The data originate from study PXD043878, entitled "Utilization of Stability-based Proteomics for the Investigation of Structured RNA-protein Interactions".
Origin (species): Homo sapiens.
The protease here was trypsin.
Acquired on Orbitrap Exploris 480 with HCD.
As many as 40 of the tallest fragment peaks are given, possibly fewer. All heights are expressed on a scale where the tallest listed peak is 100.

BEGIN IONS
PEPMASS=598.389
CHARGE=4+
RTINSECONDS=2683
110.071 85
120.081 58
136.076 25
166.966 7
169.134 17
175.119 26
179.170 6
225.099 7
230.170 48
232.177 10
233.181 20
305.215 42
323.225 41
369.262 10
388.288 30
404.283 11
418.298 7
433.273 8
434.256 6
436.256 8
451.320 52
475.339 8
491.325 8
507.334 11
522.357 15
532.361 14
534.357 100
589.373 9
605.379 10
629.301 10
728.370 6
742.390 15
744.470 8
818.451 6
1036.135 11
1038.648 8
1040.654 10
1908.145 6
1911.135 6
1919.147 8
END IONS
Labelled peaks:
451.320	y1
522.357	y2
369.262	b1²⁺
491.325	b3²⁺
605.379	b5²⁺
305.215	cleaved tag
Proposed sequence: (tmtpro)-K(tmtpro)LMLDLNK(tmtpro)AK(tmtpro), 0.90
Modified residues: a TMTpro tag on the N-terminus, a TMTpro tag on K1, a TMTpro tag on K8 and a TMTpro tag on K10
Formula: C84[13C]28H196N18[15N]8O26S
Share of listed intensity explained: 17%
Organism: Homo sapiens
Neutral mass: 2389.527 Da
Stretches of unproven order: L2-M3, L4-D5, L6-K8